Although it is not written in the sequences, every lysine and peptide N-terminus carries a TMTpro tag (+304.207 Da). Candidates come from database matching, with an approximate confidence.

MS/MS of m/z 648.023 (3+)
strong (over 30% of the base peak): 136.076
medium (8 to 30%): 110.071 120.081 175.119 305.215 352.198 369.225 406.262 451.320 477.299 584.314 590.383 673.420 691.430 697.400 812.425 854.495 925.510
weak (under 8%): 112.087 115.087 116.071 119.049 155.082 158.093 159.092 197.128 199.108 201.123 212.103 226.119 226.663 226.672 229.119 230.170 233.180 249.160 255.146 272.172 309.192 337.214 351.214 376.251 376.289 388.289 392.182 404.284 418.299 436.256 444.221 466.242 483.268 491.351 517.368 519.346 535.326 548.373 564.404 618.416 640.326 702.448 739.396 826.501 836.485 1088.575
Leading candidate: TALTYYLDITNPPR (high)
PTMs: only the fixed ones | Molecular formula: C83[13C]7H141N19[15N]2O26 | Matched intensity: 70% | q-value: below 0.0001 | From protein: NADPH--cytochrome P450 reductase (POR, P16435) | Location: 369-382 | Organism: Homo sapiens | Residues the ladder does not order: none
Annotation:
* 136.08 = imm Y
* 691.43 = b4
* 673.42 = b4-H2O
* 590.38 = b3
* 369.23 = y3
* 812.43 = y7
* 352.20 = y3-NH3
* 175.12 = y1
* 477.30 = b2
* 584.31 = y5
* 406.26 = b1
* 305.22 = cleaved tag
* 697.40 = y6
* 854.50 = b5
* 925.51 = y8
* 483.27 = y4
* 201.12 = LD-CO internal
* 255.15 = y2-NH3
* 836.49 = b5-H2O
* 1088.58 = y9
* 272.17 = y2
* 158.09 = y1-NH3
* 112.09 = imm R-NH3
* 826.50 = a5
* 229.12 = LD internal
* 392.18 = YLD internal
* 466.24 = y4-NH3
* 212.10 = NP internal
* 351.21 = y3-H2O

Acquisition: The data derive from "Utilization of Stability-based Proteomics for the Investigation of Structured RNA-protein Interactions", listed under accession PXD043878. In terms of species, the sample is from Homo sapiens. Experimental condition: strain: LNCaP; material: nuclear lysate. For digestion, trypsin was used. Spectra from Orbitrap Exploris 480, fragmentation method HCD.